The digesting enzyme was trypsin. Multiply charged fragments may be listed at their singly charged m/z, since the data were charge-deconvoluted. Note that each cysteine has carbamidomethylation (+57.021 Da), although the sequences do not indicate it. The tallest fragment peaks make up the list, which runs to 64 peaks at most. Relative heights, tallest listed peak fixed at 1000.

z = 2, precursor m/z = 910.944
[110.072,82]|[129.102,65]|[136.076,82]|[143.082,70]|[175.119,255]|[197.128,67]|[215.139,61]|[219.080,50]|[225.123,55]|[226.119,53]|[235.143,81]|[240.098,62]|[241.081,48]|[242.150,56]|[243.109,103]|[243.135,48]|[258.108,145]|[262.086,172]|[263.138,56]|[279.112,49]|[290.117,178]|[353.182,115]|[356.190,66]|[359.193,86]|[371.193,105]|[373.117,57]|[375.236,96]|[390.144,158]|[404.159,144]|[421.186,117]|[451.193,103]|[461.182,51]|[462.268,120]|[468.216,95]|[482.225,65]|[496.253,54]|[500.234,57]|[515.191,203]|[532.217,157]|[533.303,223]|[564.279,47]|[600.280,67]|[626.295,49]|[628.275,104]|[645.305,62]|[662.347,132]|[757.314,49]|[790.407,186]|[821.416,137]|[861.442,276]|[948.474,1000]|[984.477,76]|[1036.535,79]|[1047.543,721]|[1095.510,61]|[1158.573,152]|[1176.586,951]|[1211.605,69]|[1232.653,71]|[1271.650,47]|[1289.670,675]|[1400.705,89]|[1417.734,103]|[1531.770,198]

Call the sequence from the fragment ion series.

For the precursor at m/z 910.944 in charge state 2+, the neutral mass is 1819.873 Da.

Stepping through the y ions from the C-terminus, beginning from water plus a proton (19.018):
y1 175.119: +156.101 = R
y3 375.236: +200.117 = a mass that would fit L/I + S, or T + V
y4 462.268: +87.032 = S
y5 533.303: +71.035 = A
y6 662.347: +129.044 = E
y7 790.407: +128.060 = Q
y8 861.442: +71.035 = A
y9 948.474: +87.032 = S
y10 1047.543: +99.069 = V
y11 1176.586: +129.043 = E
y12 1289.670: +113.084 = L/I
y13 1417.734: +128.064 = Q
y14 1531.770: +114.036 = N
From the end of the y ladder to the whole peptide (MH+): 289.11 = unidentified residues

b ladder, starting at 1.007 for a proton, read from the N-terminus:
b2 143.082: +142.075 = a gap consistent with A + A
b3 290.117: +147.035 = M(+15.99)
b4 404.159: +114.042 = N
b5 532.217: +128.058 = Q
b6 645.305: +113.088 = L/I

Partial sequence: <142.075>M[Oxidation]NQLEVSAQEAS<200.117>R. Read L as L or I.

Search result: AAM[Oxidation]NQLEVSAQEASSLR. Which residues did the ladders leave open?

AA accounts for the 142.075 gap (calc. 142.074).
SL accounts for the 200.117 gap (calc. 200.116).
The peptide's calculated mass is 1819.873 Da.

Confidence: high, 99%
Interpreted peaks: y9 = 948.474, y11 = 1176.586, y10 = 1047.543, y12 = 1289.670, y8 = 861.442, y1 = 175.119, y5 = 533.303, b5-17 = 515.191, y14 = 1531.770, y7 = 790.407, b3 = 290.117, int. M[Oxidation]N = 262.086, int. M[Oxidation]NQ = 390.144, b5 = 532.217, y11-18 = 1158.573, int. QE = 258.108, b4 = 404.159, y6 = 662.347, y4 = 462.268, int. QLE-18 = 353.182, int. QLE = 371.193, b6-17 = 628.275, int. NQ = 243.109, y13 = 1417.734, y3 = 375.236, y13-17 = 1400.705, int. ASSL = 359.193, b2 = 143.082, b6 = 645.305, int. QE-18 = 240.098, int. LE-28 = 215.139, int. QL = 242.150, int. LE-18 = 225.123, b3-64 = 226.119, int. AM[Oxidation]NQ = 461.182, int. AM[Oxidation] = 219.080, b7-17 = 757.314, int. LE = 243.135, y12-18 = 1271.650